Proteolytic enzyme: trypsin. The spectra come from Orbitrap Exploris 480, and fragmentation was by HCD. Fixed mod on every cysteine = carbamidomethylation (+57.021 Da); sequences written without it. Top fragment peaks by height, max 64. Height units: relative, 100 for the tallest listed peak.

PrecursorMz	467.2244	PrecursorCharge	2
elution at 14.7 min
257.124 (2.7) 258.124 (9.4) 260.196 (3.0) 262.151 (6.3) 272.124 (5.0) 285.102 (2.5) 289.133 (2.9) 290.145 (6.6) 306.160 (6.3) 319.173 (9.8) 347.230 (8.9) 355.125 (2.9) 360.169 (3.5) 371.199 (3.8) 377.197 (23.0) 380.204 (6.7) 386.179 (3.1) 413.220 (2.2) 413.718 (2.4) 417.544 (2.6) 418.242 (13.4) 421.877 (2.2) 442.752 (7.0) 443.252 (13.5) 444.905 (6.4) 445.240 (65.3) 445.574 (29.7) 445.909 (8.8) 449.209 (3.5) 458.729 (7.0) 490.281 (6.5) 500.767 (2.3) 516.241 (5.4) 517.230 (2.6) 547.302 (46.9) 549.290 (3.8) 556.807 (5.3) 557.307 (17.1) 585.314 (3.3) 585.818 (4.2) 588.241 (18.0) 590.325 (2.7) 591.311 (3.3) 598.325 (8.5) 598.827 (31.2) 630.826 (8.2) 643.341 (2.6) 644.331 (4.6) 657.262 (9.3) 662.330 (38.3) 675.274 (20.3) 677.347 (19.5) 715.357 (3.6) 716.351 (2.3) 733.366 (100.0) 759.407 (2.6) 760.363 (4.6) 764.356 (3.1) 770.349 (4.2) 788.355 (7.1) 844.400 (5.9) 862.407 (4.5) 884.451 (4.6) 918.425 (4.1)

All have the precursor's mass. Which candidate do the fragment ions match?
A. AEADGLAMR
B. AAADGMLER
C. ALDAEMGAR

The answer is AEADGLAMR, option A.

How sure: almost certain
Marked peaks: 272.124 [b3], 289.133 [y2-17], 306.160 [y2], 360.169 [y3-17], 377.197 [y3], 490.281 [y4], 547.302 [y5], 662.330 [y6], 715.357 [y7-18], 733.366 [y7], 844.400 [y8-18], 862.407 [y8]